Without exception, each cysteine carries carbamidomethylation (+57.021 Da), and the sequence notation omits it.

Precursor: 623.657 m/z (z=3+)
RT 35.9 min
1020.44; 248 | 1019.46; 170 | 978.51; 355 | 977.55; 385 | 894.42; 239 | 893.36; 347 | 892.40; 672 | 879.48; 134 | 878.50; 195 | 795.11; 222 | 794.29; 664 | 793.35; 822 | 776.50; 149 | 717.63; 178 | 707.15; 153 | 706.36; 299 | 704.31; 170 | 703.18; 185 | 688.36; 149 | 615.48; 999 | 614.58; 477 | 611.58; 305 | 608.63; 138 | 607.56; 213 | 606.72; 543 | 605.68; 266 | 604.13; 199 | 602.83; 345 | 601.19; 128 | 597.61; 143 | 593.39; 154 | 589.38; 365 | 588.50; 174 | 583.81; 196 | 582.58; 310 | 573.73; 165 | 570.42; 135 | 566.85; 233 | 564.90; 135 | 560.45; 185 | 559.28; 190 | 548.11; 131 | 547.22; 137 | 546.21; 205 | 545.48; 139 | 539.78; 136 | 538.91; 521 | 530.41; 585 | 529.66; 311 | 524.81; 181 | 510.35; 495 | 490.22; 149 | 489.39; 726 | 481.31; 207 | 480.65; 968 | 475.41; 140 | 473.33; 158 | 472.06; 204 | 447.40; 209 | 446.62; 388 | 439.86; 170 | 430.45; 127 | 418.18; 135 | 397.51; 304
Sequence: ITHLPTNTVVSCQNER
Confidence in the match: 99%
Modified residues: only the fixed ones | Formula: C77H129N25O27S | Cleavages seen: 8 of 15 | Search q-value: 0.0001 | Measured neutral mass: 1867.949 Da
Ions assigned:
- y3, 418.18
- y4, 546.21
- y5, 706.36
- y6, 793.35
- y7, 892.40
- y10 2+, 604.13
- y12 2+, 703.18
- b8 2+, 439.86
- b9, 977.55
- b9 2+, 489.39
- b10 2+, 538.91
- b11 2+, 582.58
- b8 or y15 2+, 878.50
- y7 M+1, 893.36

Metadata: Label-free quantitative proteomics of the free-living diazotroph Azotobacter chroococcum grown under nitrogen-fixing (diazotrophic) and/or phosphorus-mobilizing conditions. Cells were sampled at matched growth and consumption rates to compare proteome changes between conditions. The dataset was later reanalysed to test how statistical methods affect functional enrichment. Recorded for this sample: organism: Azotobacter chroococcum; strain: NCIMB 8003; material: cells. The protein sample was treated with trypsin for digestion. Instrument: Orbitrap Fusion (fragmentation by CID). Fragment masses are of low resolution, good to about 0.5 m/z.